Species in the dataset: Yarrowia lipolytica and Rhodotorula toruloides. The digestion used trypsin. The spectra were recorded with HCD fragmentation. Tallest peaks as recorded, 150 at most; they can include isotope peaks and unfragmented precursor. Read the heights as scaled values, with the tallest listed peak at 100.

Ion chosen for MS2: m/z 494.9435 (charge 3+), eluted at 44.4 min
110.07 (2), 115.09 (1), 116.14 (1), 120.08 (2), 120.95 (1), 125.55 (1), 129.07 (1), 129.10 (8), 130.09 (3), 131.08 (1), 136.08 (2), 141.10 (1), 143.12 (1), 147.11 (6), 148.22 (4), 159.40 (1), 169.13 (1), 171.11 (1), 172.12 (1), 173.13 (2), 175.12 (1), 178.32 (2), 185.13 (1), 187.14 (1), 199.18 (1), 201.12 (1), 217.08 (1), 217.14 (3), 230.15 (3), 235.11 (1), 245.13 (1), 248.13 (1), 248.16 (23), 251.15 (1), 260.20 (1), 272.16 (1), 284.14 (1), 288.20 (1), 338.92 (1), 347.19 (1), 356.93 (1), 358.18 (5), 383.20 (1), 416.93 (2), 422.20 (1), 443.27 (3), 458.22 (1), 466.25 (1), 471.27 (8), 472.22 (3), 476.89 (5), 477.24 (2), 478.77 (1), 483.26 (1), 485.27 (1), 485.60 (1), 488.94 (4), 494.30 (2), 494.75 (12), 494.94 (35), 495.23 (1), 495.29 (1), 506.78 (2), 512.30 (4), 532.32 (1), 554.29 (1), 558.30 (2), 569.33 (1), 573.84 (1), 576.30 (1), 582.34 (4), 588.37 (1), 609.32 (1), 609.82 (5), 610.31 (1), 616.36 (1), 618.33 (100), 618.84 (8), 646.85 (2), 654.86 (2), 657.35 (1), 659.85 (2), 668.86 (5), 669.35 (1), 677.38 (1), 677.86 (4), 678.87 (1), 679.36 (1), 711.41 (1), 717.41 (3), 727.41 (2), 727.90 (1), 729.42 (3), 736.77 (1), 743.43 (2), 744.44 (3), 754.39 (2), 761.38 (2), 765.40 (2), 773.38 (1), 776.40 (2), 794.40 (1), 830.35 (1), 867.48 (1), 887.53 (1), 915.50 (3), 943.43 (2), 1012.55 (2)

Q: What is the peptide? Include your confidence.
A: RSNLPWLRPDTK (confidence 99%)

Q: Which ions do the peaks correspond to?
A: 129.10 = y1-H2O+ | 130.09 = y1-NH3+ | 147.11 = y1+ | 217.08 = internal DT | 230.15 = y2-H2O+ | 248.16 = y2+ | 358.18 = b3+ | 443.27 = a4+ | 471.27 = b4+ | 488.94 = p-H2O+++ | 494.94 = p+++ | 506.78 = y8++ | 512.30 = b8++ | 609.32 = b10-H2O++ | 609.82 = b10-NH3++ | 618.33 = b10++ | 618.84 = b10++ isotope | 654.86 = y11-H2O++ | 659.85 = b11-H2O++ | 668.86 = b11++ | 711.41 = y6-H2O+ | 729.42 = y6+ | 754.39 = b6+ | 867.48 = b7+ | 915.50 = y7+ | 1012.55 = y8+

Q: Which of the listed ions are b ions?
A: b3, b4, b6, b7, b8, b10 and b11.

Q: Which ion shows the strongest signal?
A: What appears at m/z 618.33 is b10++, namely the first 10 residues (RSNLPWLRPD), charge 2+.

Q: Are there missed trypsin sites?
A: Missed sites: 1, after R1.

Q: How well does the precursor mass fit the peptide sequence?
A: m/z (calc) = 494.9440; error = -1.1 ppm.